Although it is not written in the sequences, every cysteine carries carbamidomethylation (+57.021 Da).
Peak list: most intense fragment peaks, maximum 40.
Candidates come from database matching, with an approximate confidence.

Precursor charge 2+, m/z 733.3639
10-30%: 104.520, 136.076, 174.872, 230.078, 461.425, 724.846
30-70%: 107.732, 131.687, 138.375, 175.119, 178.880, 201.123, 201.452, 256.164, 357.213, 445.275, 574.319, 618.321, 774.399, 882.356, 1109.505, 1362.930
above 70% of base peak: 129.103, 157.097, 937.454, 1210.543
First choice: GVVTGDYAEEGLQK 99%
Mods: none; Intensity explained: 63%; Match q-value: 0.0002; Protein: AB hydrolase-1 domain-containing protein (ASPBRDRAFT_170790, A0A1L9UY89); Protein's organism: Aspergillus brasiliensis; Order taken from the database: G1-V2, G5-D6, A8-E9, G11-K14
Annotated peaks:
445.275 → y4
574.319 → y5
774.399 → y7
937.454 → y8
1109.505 → y10
1210.543 → y11
157.097 → b2
256.164 → b3
357.213 → b4
129.103 → a2
724.846 → precursor-NH3²⁺
201.123 → int. VT
136.076 → imm Y

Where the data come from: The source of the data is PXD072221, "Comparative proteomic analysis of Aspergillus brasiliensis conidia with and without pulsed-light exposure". Organism(s): Aspergillus brasiliensis CBS 101740. Recorded for this sample: strain: CBS 101740; material: conidia; treatment: untreated control; dose: 0 J/cm2. Protease used: trypsin. Measurements were performed with Q Exactive HF as the instrument.